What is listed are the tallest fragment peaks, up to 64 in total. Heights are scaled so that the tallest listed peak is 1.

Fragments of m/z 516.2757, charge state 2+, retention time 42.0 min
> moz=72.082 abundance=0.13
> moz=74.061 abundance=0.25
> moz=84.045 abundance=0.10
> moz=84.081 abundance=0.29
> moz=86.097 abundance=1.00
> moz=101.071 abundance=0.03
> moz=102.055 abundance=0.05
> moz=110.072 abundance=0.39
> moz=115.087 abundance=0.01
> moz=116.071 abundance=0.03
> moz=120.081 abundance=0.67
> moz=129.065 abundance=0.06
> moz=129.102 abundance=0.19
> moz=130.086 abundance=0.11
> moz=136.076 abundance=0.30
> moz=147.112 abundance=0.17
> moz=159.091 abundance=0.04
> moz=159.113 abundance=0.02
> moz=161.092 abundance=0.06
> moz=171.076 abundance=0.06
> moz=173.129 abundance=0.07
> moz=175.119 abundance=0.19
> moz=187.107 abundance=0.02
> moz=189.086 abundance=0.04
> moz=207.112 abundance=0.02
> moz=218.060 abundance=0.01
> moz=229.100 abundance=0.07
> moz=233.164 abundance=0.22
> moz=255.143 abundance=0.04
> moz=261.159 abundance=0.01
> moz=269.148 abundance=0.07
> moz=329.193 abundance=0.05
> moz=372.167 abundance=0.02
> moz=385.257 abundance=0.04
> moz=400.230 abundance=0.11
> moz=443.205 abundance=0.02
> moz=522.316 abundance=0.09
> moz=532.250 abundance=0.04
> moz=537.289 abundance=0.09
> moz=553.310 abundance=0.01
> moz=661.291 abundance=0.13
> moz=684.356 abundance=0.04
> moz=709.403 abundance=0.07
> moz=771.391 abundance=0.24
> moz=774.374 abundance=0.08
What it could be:
1. FISFHAGPR	99%
Mods: none
Calculated mass: 1030.5348 Da
Mass error: +1.9 ppm
Explained intensity: 56%
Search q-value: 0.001
Measured neutral mass: 1030.537 Da
Residues whose order the peaks leave open: F1-I2, G7-P8
Fragment matches:
> moz=72.082 abundance=0.13 annotation=?
> moz=74.061 abundance=0.25 annotation=?
> moz=84.045 abundance=0.10 annotation=?
> moz=84.081 abundance=0.29 annotation=?
> moz=86.097 abundance=1.00 annotation=Imm-L/I
> moz=101.071 abundance=0.03 annotation=internal AG-CO
> moz=102.055 abundance=0.05 annotation=?
> moz=110.072 abundance=0.39 annotation=Imm-H
> moz=115.087 abundance=0.01 annotation=?
> moz=116.071 abundance=0.03 annotation=?
> moz=120.081 abundance=0.67 annotation=Imm-F
> moz=129.065 abundance=0.06 annotation=internal AG
> moz=129.102 abundance=0.19 annotation=?
> moz=130.086 abundance=0.11 annotation=?
> moz=136.076 abundance=0.30 annotation=?
> moz=147.112 abundance=0.17 annotation=?
> moz=159.091 abundance=0.04 annotation=?
> moz=159.113 abundance=0.02 annotation=?
> moz=161.092 abundance=0.06 annotation=?
> moz=171.076 abundance=0.06 annotation=?
> moz=173.129 abundance=0.07 annotation=?
> moz=175.119 abundance=0.19 annotation=y1
> moz=187.107 abundance=0.02 annotation=?
> moz=189.086 abundance=0.04 annotation=?
> moz=207.112 abundance=0.02 annotation=?
> moz=218.060 abundance=0.01 annotation=?
> moz=229.100 abundance=0.07 annotation=?
> moz=233.164 abundance=0.22 annotation=a2
> moz=255.143 abundance=0.04 annotation=y2-NH3
> moz=261.159 abundance=0.01 annotation=b2
> moz=269.148 abundance=0.07 annotation=y5 2+
> moz=329.193 abundance=0.05 annotation=y3
> moz=372.167 abundance=0.02 annotation=internal SFH
> moz=385.257 abundance=0.04 annotation=?
> moz=400.230 abundance=0.11 annotation=y4
> moz=443.205 abundance=0.02 annotation=internal SFHA
> moz=522.316 abundance=0.09 annotation=?
> moz=532.250 abundance=0.04 annotation=?
> moz=537.289 abundance=0.09 annotation=y5
> moz=553.310 abundance=0.01 annotation=?
> moz=661.291 abundance=0.13 annotation=?
> moz=684.356 abundance=0.04 annotation=y6
> moz=709.403 abundance=0.07 annotation=?
> moz=771.391 abundance=0.24 annotation=y7
> moz=774.374 abundance=0.08 annotation=?

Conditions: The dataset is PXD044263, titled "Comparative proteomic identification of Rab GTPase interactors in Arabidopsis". Organism: Arabidopsis thaliana. The sample: strain: Col-0; material: roots; treatment: naphthyl acetic acid; dose: 5 µM; time: 3 days after treatment (17 days growth); medium: 0.3x Murashige and Skoog, 1% sucrose, liquid; extract: anti-GFP co-immunoprecipitation of crosslinked microsomes. Cleavage enzyme: trypsin. Recorded on Q Exactive.